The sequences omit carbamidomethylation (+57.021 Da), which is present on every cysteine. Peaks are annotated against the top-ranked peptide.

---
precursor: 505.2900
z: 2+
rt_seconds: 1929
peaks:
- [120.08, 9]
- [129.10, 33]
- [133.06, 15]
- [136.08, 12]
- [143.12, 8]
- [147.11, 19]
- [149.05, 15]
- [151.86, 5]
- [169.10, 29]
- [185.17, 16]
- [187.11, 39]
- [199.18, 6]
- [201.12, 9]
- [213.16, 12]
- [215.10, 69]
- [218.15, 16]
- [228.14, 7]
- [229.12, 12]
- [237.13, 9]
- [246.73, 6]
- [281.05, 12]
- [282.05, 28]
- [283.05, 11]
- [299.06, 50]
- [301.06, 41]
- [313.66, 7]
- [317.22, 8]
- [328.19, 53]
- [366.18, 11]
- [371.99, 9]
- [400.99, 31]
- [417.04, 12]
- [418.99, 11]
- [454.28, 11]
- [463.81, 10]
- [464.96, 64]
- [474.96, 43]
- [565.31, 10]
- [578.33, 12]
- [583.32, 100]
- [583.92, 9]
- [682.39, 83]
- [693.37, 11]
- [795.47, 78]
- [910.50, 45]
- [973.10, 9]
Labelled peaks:
y1	147.11
y2	218.15
y3	317.22
y4	454.28
y5	583.32
y6	682.39
y7	795.47
y8	910.50
b2	215.10
b3	328.19
b6	693.37
y1-H2O	129.10
y2-NH3	201.12
a2	187.11
internal LV-CO	185.17
internal LV	213.16
internal DL	229.12
internal HV	237.13
internal VQ[Deamidated]H	366.18
Candidates, best first:
  VDLVQ[Deamidated]HVAK (99%)
Modified residues: deamidation on Q5 | Molecular formula: C45H76N12O14 | Matched intensity: 57% | Neutral mass: 1008.565 Da

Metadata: The sample was sourced from Homo sapiens. Fragmentation was done with HCD.